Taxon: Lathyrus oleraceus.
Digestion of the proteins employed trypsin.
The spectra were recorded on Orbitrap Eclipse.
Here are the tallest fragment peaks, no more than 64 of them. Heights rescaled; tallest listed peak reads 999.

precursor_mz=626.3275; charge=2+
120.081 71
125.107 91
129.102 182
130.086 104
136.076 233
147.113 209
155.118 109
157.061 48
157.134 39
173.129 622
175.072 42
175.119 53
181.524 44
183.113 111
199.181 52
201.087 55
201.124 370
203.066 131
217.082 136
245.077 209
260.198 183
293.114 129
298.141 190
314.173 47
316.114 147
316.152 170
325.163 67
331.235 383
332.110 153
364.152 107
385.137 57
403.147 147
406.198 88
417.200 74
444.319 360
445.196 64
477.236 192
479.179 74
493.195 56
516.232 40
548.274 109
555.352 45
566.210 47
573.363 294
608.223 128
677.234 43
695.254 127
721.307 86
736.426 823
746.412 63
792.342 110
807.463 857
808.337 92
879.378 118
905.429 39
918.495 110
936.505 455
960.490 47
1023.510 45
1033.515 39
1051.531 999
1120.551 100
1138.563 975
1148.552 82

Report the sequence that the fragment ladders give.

From precursor m/z 626.3275 and charge 2+, the neutral mass comes to 1250.640 Da.

y ladder from the C-terminus, baseline water + proton = 19.018:
y1 147.113: +128.095 = K
y2 260.198: +113.085 = L/I
y3 331.235: +71.037 = A
y4 444.319: +113.084 = L/I
y5 573.363: +129.044 = E
y6 736.426: +163.063 = Y
y7 807.463: +71.037 = A
y8 936.505: +129.042 = E
y9 1051.531: +115.026 = D
y10 1138.563: +87.032 = S
What remains between the final y ion and the whole peptide (MH+)? 113.08 = L/I

With a proton (1.007) as the starting point, the b ladder from the N-terminus reads:
b2 201.124: +200.117 = a gap that fits L/I + S, or T + V (order open)
b3 316.152: +115.028 = D
b4 445.196: +129.044 = E
b5 516.232: +71.036 = A
b7 808.337: +292.105 = a gap that fits E + Y (order open)

matched_peptide = LSDEAYEIALK; calculated_mass = 1250.639 Da. The masses do not tell L from I, so that choice is not read from the ladders.

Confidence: 99%
Ions assigned:
129.102  y(1)-18
130.086  y(1)-17
136.076  immonium Y
147.113  y(1)
173.129  a(2)
175.072  int SD-28
183.113  b(2)-18
201.087  int EA
201.124  b(2)
203.066  int SD
217.082  int DE-28
245.077  int DE
260.198  y(2)
293.114  int YE
298.141  b(3)-18
314.173  int EIA
316.114  int DEA
316.152  b(3)
331.235  y(3)
332.110  int SDE
364.152  int EAY
403.147  int SDEA
406.198  int YEI
417.200  a(4)
444.319  y(4)
445.196  b(4)
477.236  int AYEI
479.179  int DEAY
493.195  int EAYE
516.232  b(5)
555.352  y(5)-18
573.363  y(5)
736.426  y(6)
807.463  y(7)
808.337  b(7)
918.495  y(8)-18
936.505  y(8)
1033.515  y(9)-18
1051.531  y(9)
1120.551  y(10)-18
1138.563  y(10)